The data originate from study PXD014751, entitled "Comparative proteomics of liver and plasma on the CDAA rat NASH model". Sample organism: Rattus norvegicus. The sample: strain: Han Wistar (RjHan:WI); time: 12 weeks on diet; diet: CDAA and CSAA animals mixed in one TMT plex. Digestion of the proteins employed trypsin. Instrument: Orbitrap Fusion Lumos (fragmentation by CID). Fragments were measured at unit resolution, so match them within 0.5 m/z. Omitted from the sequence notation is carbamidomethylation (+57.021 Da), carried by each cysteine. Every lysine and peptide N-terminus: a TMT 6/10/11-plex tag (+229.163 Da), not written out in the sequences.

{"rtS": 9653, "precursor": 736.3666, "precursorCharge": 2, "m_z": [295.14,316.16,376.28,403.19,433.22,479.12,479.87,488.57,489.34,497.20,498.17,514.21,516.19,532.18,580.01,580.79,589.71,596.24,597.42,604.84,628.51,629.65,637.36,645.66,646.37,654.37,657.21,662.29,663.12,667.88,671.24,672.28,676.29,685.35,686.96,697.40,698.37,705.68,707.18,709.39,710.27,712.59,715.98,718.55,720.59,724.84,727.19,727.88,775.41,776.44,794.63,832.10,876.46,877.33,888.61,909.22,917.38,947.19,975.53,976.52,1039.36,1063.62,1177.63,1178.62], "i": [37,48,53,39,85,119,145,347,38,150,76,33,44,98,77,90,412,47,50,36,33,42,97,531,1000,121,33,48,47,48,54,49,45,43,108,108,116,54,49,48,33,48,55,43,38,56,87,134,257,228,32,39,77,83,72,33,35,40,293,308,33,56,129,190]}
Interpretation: QGCTVTVSDLY
Match confidence: firm
PTMs: only the fixed ones | Precursor error: -2.8 ppm | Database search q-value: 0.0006 | Order not shown by the fragments: Q1-T4, S8-D9, L10-Y11
Ions assigned: 295.14 is y2; 497.20 is y4; 596.24 is y5; 676.29 is b4; 697.40 is y6; 727.19 is parent-H2O²⁺; 775.41 is b5; 876.46 is b6; 975.53 is b7; 1177.63 is b9